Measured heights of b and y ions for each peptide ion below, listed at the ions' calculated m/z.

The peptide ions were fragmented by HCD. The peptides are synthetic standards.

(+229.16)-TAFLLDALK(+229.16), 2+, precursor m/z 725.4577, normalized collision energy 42
549.323|100% (b3)
402.255|98% (b2)
376.276|92% (y1)
560.397|87% (y3)
331.218|73% (b1)
890.518|58% (b6)
662.407|55% (b4)
489.360|34% (y2)
675.424|30% (y4)
788.508|24% (y5)
961.556|20% (b7)
775.492|17% (b5)
901.592|11% (y6)
1048.660|8% (y7)
1119.698|8% (y8)
1074.640|5% (b8)

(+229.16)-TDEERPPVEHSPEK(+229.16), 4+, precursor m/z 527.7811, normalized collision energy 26
527.772|100% (b7^2)
502.918|14% (b11^3)
301.689|12% (y3^2)
602.371|12% (y3)
753.873|8% (b11^2)
710.357|7% (b10^2)
641.827|7% (b9^2)
473.907|7% (b10^3)
345.205|5% (y4^2)
511.946|3% (y11^3)
575.287|2% (b3)
430.719|2% (b5^2)
505.318|2% (y2)
624.843|2% (y9^2)
376.276|2% (y1)
689.403|2% (y4)
446.245|1% (b2)
554.960|1% (y12^3)
577.306|1% (b8^2)
578.283|1% (b13^3)
413.735|1% (y5^2)
468.931|1% (y10^3)
535.269|1% (b12^3)
704.330|1% (b4)
416.898|1% (y9^3)

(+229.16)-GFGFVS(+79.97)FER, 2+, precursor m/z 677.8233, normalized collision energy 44
175.119|100% (y1)
638.350|67% (b4)
491.282|46% (b3)
287.192|28% (b1)
434.260|18% (b2)
451.230|11% (y3)
304.162|7% (y2)
737.418|7% (b5)

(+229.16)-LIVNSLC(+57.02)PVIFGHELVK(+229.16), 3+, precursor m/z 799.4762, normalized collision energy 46
456.338|100% (b2)
756.482|98% (b5)
343.254|87% (b1)
669.450|82% (b4)
376.276|81% (y1)
555.407|74% (b3)
475.344|51% (y2)
588.428|49% (y3)
869.566|41% (b6)
717.471|34% (y4)
1029.596|29% (b7)
911.551|11% (y6)
854.530|8% (y5)
1058.620|6% (y7)
427.768|4% (y5^2)
1225.718|3% (b9)
1171.704|2% (y8)
1367.825|1% (y10)

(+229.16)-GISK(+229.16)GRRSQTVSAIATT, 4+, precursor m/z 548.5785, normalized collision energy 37
596.360|100% (b13^3)
634.055|90% (b14^3)
657.734|60% (b15^3)
120.066|26% (y1)
572.681|19% (b12^3)
221.113|16% (y2)
894.036|12% (b13^2)
691.416|4% (b16^3)
950.578|3% (b14^2)
543.670|2% (b11^3)
858.518|2% (b12^2)
986.097|2% (b15^2)

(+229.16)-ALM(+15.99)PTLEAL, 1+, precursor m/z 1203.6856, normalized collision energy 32
414.291|100% (b2)
561.327|91% (b3)
301.207|51% (b1)
1001.554|26% (b7)
643.366|23% (y6)
872.511|19% (b6)
759.427|18% (b5)
1072.591|16% (b8)
546.313|3% (y5)

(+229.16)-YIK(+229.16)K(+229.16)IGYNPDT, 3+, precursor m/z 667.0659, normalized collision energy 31
834.526|100% (b8^2)
332.145|44% (y3)
777.505|26% (b7^2)
610.920|15% (b4^2)
695.973|11% (b6^2)
803.982|11% (y10^2)
393.234|7% (b1)
446.188|7% (y4)
747.440|7% (y9^2)
940.566|7% (b10^2)
432.291|4% (b3^2)

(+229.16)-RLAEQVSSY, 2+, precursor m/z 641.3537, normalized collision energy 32
414.250|100% (b5^2)
507.301|100% (b7^2)
463.785|66% (b6^2)
550.817|54% (b8^2)
182.081|48% (y1)
269.113|47% (y2)
350.221|35% (b4^2)
827.494|26% (b5)
699.435|15% (b4)
926.562|15% (b6)
1013.594|12% (b7)
356.145|10% (y3)
386.271|7% (b1)
1100.626|5% (b8)
570.393|4% (b3)
499.355|2% (b2)
455.214|1% (y4)
583.272|1% (y5)

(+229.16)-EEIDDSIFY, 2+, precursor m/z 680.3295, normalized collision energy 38
918.425|100% (b6)
831.393|75% (b5)
329.150|30% (y2)
488.255|25% (b2)
716.366|24% (b4)
182.081|22% (y1)
601.339|17% (b3)
1031.509|16% (b7)
359.213|9% (b1)

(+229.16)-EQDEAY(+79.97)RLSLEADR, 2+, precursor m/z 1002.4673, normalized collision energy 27
175.119|100% (y1)
602.298|70% (b3)
915.411|34% (b13^2)
1829.816|33% (b13)
361.183|23% (y3)
1402.636|20% (y11)
359.213|14% (b1)
731.341|13% (b4)
603.310|12% (y5)
490.226|9% (y4)
487.271|8% (b2)
1643.752|8% (b11)
690.342|7% (y6)
803.426|5% (y7)
823.365|5% (y13^2)
290.146|4% (y2)
822.379|4% (b11^2)
1273.594|4% (y10)
1314.593|4% (b8)
1514.709|4% (b10)
1645.722|4% (y13)
701.822|3% (y11^2)
1202.557|3% (y9)
959.527|2% (y8)

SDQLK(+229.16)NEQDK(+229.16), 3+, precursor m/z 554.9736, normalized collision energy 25
619.361|100% (y3)
491.303|68% (y2)
610.356|58% (y6^2)
522.780|49% (b7^2)
862.447|37% (y5)
331.125|30% (b3)
376.276|30% (y1)
401.237|30% (b5^2)
666.898|24% (y7^2)
748.404|24% (y4)
801.467|21% (b5)
444.209|13% (b4)
458.258|11% (b6^2)
203.066|10% (b2)
586.809|10% (b8^2)
431.727|9% (y5^2)
310.184|8% (y3^2)
915.510|8% (b6)
1044.552|6% (b7)
374.706|5% (y4^2)
644.323|4% (b9^2)
730.927|4% (y8^2)

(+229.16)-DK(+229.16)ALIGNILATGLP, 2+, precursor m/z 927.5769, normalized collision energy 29
813.503|100% (b12^2)
870.045|81% (b13^2)
734.469|77% (b10^2)
698.950|74% (b9^2)
642.408|51% (b8^2)
784.992|40% (b11^2)
585.866|20% (b7^2)
116.071|5% (y1)
1283.809|5% (b8)
999.660|4% (b5)
1396.893|4% (b9)
1467.930|4% (b10)
886.576|3% (b4)
1170.725|3% (b7)
229.155|2% (y2)
345.197|2% (b1)
458.261|1% (y5)
1056.682|1% (b6)

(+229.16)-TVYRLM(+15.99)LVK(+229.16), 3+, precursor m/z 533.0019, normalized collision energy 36
475.344|100% (y2)
376.276|97% (y1)
430.286|49% (b2)
375.229|42% (b4^2)
502.828|25% (y6^2)
593.350|24% (b3)
331.218|19% (b1)
611.365|9% (b8^2)
633.894|8% (y8^2)
735.464|8% (y4)
431.771|5% (b5^2)
584.360|5% (y7^2)
505.289|4% (b6^2)
848.548|4% (y5)
561.831|3% (b7^2)
749.451|3% (b4)
238.176|2% (y2^2)
368.235|2% (y4^2)
424.777|2% (y5^2)
294.718|1% (y3^2)